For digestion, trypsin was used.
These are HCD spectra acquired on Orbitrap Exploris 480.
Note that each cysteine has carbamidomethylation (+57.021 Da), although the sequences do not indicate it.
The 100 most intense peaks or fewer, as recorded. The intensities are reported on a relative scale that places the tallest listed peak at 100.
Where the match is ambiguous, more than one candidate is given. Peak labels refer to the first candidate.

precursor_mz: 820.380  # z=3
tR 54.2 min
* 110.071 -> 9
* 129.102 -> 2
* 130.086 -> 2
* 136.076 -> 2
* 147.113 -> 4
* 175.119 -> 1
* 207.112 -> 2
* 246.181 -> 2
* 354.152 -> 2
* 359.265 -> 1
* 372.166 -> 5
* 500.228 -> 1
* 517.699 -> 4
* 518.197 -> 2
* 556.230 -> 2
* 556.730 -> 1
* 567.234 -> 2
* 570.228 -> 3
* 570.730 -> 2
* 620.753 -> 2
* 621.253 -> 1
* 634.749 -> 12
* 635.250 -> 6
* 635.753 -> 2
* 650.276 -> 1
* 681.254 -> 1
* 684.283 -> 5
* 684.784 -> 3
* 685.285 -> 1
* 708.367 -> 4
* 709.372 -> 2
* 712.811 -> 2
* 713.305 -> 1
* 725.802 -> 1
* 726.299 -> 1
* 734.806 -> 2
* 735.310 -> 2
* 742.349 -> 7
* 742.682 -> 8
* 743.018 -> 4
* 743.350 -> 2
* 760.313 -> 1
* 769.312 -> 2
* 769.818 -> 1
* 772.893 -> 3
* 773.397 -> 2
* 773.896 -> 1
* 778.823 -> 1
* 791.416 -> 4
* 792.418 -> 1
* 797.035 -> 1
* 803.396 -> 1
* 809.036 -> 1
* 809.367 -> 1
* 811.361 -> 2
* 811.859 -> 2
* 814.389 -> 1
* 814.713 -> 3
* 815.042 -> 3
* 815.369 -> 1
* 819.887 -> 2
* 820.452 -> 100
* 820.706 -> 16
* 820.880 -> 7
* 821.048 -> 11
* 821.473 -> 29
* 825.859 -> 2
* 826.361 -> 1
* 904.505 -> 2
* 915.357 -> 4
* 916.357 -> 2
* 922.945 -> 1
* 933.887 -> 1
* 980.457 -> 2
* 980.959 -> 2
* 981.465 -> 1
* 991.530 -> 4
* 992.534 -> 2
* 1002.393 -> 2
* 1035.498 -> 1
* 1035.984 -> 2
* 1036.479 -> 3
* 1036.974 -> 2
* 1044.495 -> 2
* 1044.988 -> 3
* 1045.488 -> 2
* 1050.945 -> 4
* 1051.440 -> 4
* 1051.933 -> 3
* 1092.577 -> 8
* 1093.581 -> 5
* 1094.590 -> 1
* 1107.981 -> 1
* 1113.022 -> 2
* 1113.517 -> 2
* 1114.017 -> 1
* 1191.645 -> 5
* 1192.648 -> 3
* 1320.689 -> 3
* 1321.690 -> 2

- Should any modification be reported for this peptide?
  Modifications to report: none.

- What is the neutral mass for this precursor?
  Result 2458.118 Da; calc: (m/z − 1.00728) × 3.

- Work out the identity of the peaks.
  147.113 -> y1, 246.181 -> y2, 359.265 -> y3, 791.416 -> y7, 904.505 -> y8, 991.530 -> y9, 1092.577 -> y10, 1191.645 -> y11, 1320.689 -> y12, 772.893 -> y14++, 922.945 -> y17++, 980.457 -> y18++, 1044.495 -> y19++, 1113.022 -> y20++, 742.349 -> y20+++, 372.166 -> b3, 500.228 -> b4, 915.357 -> b8, 1002.393 -> b9, 570.228 -> b10++, 634.749 -> b11++, 684.283 -> b12++, 734.806 -> b13++, 1050.945 -> b19++, 129.102 -> y1-H2O, 130.086 -> y1-NH3, 1035.984 -> y19-NH3++, 354.152 -> b3-H2O, 725.802 -> b13-H2O++, 769.312 -> b14-H2O++, 825.859 -> b15-H2O++, 207.112 -> a2, 814.389 -> p-H2O+++, 814.713 -> p-NH3+++, 110.071 -> imm. H, 136.076 -> imm. Y, 570.730 -> b10++ M+1, 635.250 -> b11++ M+1, 635.753 -> b11++ M+2, 684.784 -> b12++ M+1, 685.285 -> b12++ M+2, 726.299 -> b13-H2O++ M+1, 735.310 -> b13++ M+1, 742.682 -> y20+++ M+1, 743.018 -> y20+++ M+2, 743.350 -> y20+++ M+3, 769.818 -> b14-H2O++ M+1, 773.397 -> y14++ M+1, 773.896 -> y14++ M+2, 792.418 -> y7 M+1, 815.042 -> p-NH3+++ M+1, 826.361 -> b15-H2O++ M+1, 916.357 -> b8 M+1, 980.959 -> y18++ M+1, 981.465 -> y18++ M+2, 992.534 -> y9 M+1, 1036.479 -> y19-NH3++ M+1, 1036.974 -> y19-NH3++ M+2, 1044.988 -> y19++ M+1, 1045.488 -> y19++ M+2, 1051.440 -> b19++ M+1, 1051.933 -> b19++ M+2, 1093.581 -> y10 M+1, 1094.590 -> y10 M+2, 1113.517 -> y20++ M+1, 1114.017 -> y20++ M+2, 1192.648 -> y11 M+1, 1321.690 -> y12 M+1

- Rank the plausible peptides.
  AYHQDNADSHEVTSLSTEDLVK
Confidence: very strong, 99%